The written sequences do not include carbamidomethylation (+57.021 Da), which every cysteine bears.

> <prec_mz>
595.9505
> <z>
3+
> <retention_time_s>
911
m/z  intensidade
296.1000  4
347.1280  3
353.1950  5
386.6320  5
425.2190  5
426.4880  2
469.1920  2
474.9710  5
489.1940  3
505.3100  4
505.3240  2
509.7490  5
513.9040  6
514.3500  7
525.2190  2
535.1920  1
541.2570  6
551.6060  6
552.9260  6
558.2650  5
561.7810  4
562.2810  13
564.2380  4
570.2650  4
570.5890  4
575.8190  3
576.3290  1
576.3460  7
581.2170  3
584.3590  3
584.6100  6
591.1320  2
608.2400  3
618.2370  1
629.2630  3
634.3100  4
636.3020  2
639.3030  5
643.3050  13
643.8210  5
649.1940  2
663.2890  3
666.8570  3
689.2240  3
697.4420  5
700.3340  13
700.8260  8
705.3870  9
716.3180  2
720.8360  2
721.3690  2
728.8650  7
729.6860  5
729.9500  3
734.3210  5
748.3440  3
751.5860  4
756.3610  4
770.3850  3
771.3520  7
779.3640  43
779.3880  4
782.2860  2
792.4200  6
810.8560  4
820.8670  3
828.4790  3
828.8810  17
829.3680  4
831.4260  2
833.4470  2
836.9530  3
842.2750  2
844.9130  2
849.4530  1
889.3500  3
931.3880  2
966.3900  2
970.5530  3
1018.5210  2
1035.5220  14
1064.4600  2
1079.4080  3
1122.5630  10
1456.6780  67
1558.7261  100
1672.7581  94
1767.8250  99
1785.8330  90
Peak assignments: 505.3100 y4, 576.3460 y5 +A, 705.3870 y6 +E, 353.1950 y6 2+, 792.4200 y7 +S, 849.4530 y8 +G, 425.2190 y8 2+, 1035.5220 y9 +W, 1122.5630 y10 +S, 561.7810 y10 2+, 643.3050 y11 2+ +Y, 700.3340 y12 2+ +N, 1456.6780 y13 +G, 779.3640 y14 2+ +T, 1672.7581 y15 +D, 831.4260 y8-H2O, 509.7490 y9-NH3 2+, 634.3100 y11-H2O 2+, 1785.8330 prec
Likeliest peptide: LDTGNYSWGSEATTRK
Confidence in the match: secure, 99%
Chemical formula: C76H116N22O28
Monoisotopic mass: 1784.8329 Da
Error: -1.8 ppm
Cleavages seen: 12 of 15
Observed mass: 1784.830 Da

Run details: Sample organism: Nicotiana benthamiana. Experimental condition: material: leaf; treatment: TurboID-EYFP-p14 (bait); extract: streptavidin enrichment of biotinylated proteins; dose: 200 µM biotin; time: 40 h post-infiltration plus 6 h biotin; method: timsTOF Pro 2, DDA. The proteins underwent trypsin digestion.